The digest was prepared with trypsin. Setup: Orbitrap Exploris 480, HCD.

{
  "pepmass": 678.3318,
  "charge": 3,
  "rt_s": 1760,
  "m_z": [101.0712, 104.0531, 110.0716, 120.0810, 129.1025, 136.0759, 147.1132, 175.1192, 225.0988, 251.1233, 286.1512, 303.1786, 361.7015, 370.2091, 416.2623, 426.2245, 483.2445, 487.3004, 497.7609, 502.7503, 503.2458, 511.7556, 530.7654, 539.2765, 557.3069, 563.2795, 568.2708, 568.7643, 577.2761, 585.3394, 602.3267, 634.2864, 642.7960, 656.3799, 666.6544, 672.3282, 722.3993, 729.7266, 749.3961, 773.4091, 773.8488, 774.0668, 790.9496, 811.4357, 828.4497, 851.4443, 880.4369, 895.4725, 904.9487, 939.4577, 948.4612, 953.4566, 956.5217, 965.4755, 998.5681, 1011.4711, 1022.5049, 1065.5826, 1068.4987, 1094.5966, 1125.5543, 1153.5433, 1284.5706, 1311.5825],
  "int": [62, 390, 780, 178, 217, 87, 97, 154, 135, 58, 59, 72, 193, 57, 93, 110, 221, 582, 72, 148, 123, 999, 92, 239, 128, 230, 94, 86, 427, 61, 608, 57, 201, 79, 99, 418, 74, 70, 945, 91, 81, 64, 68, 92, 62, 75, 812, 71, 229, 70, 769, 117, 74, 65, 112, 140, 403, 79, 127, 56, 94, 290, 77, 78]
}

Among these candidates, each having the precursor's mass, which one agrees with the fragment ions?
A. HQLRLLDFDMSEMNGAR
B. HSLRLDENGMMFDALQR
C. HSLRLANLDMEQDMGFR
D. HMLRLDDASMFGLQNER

(B)

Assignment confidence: firm
Peak labels:
  175.12 y1
  303.18 y2
  416.26 y3
  487.30 y4
  602.33 y5
  749.40 y6
  880.44 y7
  1011.47 y8
  1068.50 y9
  1311.58 y11
  904.95 y15++
  948.46 y16++
  225.10 b2
  722.40 b6
  361.70 b6++
  851.44 b7
  426.22 b7++
  965.48 b8
  483.24 b8++
  1022.50 b9
  511.76 b9++
  1153.54 b10
  577.28 b10++
  642.80 b11++
  773.85 b13++
  286.15 y2-NH3
  939.46 y16-H2O++
  502.75 b9-H2O++
  503.25 b9-NH3++
  568.27 b10-H2O++
  568.76 b10-NH3++
  634.29 b11-NH3++
  1125.55 a10
  672.33 precursor-H2O+++
  101.07 Imm-Q
  104.05 Imm-M
  110.07 Imm-H
  120.08 Imm-F